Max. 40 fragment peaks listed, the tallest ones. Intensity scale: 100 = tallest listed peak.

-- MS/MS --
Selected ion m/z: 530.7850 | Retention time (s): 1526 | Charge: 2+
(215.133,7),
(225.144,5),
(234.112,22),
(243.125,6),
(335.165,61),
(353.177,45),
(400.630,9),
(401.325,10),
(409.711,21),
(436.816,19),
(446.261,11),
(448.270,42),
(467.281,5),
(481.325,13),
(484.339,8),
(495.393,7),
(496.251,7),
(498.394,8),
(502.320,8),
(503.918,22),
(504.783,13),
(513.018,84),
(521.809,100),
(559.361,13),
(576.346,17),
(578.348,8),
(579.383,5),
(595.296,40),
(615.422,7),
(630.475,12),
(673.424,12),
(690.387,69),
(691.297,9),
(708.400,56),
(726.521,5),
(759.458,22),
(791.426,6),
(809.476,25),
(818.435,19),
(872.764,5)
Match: ELQNQLTSK, probability 99%
Mods: none; Calculated monoisotopic mass: 1059.5560 Da; Bonds covered: 4 of 8; Source protein: Uncharacterized protein SAV0385 (SAV0385, P60854); Protein's organism: Staphylococcus aureus; Order not fixed by the main ion series: E1-L2, L6-K9
Interpreted peaks: 215.133 a2, 243.125 b2, 353.177 b3-H2O, 409.711 y7++, 448.270 y4, 576.346 y5, 595.296 b5-H2O, 690.387 y6, 818.435 y7

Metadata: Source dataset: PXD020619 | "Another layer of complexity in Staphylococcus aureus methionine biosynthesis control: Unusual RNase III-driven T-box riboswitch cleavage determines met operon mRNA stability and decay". Sample source (organism): Staphylococcus aureus subsp. aureus str. Newman. Sample conditions: strain: Newman; material: cells; medium: chemically defined medium without methionine; treatment: methionine addition after methionine deprivation; dose: 10 mM methionine; time: 240 min after methionine addition; method: Orbitrap Elite, label-free. The protease used was trypsin. Tandem mass spectra were obtained by CID.